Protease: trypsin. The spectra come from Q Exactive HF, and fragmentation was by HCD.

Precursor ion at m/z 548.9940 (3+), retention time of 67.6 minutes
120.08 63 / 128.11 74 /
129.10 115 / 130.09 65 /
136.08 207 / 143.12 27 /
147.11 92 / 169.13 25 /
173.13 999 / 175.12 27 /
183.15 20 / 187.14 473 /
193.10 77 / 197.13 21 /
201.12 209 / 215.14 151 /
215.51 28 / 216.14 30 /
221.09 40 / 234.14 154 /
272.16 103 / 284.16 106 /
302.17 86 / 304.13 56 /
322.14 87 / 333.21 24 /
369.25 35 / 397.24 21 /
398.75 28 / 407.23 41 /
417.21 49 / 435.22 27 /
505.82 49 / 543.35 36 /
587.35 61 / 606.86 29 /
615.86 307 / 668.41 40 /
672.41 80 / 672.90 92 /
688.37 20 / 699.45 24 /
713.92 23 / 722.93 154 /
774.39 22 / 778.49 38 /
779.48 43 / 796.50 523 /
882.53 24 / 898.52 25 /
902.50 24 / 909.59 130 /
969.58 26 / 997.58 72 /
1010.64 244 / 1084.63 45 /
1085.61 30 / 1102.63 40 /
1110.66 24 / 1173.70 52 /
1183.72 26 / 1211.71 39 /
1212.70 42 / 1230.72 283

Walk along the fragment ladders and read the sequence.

Precursor record: m/z 548.9940 | charge 3+ | neutral mass 1643.960 Da.

y series, read from the C-terminus, beginning at water plus a proton (19.018):
y1 147.11: +128.09 = K
y2 234.14: +87.03 = S
y3 333.21: +99.07 = V
y5 543.35: +210.14 = possibly L/I + P (order not shown)
y6 699.45: +156.10 = R
y7 796.50: +97.05 = P
y8 909.59: +113.09 = L/I
y9 1010.64: +101.05 = T
y10 1173.70: +163.06 = Y
y11 1230.72: +57.02 = G
The whole peptide (MH+) lies 414.25 above the last y ion, matching a stretch of undetermined residues

b series read N-terminus first; origin at a proton (1.007):
b2 201.12: +200.11 = possibly L/I + S, or T + V (order not shown)
b3 302.17: +101.05 = T
b ion 1102.63: +800.46 = a stretch of undetermined residues

From b 302.17, y 1230.72 and the neutral mass: 113.08 = L/I

Putting the steps together: (200.11 Da)TLGYTLPR(210.14 Da)VSK. This is not a full sequence. Any L could be I.

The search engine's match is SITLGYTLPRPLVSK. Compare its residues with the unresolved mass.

- SI: calculated 200.116, observed 200.11
- PL: calculated 210.137, observed 210.14
Peptide mass: 1643.961 Da (calculated).

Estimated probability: 0.99
Fragment matches:
y1+ 147.11
y2+ 234.14
y3+ 333.21
y5+ 543.35
y6+ 699.45
y7+ 796.50
y7++ 398.75
y8+ 909.59
y9+ 1010.64
y9++ 505.82
y10+ 1173.70
y10++ 587.35
y11+ 1230.72
y11++ 615.86
y13++ 722.93
b2+ 201.12
b3+ 302.17
b10+ 1102.63
y1-H2O+ 129.10
y1-NH3+ 130.09
y2-H2O+ 216.14
y4-NH3++ 215.14
y7-H2O+ 778.49
y11-H2O+ 1212.70
y11-H2O++ 606.86
y13-H2O++ 713.92
b3-H2O+ 284.16
b4-H2O+ 397.24
a2+ 173.13
GY-CO internal 193.10
GY internal 221.09
TLG internal 272.16
GYT-H2O internal 304.13
GYT internal 322.14
TLGY internal 435.22
immonium Y 136.08